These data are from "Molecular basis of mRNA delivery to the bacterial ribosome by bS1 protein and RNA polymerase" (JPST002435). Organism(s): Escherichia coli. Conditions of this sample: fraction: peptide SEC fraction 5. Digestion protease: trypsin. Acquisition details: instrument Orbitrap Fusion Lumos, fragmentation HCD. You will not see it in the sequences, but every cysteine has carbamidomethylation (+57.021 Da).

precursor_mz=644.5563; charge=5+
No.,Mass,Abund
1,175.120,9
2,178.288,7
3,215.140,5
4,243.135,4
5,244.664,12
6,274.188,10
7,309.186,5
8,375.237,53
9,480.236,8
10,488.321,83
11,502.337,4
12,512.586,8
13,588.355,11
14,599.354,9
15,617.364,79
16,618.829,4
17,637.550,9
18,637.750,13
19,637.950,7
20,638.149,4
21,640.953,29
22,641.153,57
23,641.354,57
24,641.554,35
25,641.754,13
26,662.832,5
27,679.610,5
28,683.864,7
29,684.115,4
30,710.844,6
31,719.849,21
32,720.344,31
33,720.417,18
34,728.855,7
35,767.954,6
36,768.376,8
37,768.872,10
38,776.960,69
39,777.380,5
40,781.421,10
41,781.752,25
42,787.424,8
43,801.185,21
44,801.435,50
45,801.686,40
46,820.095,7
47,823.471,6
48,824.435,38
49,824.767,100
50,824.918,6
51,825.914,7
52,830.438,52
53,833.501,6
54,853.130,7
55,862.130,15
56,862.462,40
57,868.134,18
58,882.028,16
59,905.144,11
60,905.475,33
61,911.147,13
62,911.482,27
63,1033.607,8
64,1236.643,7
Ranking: not identified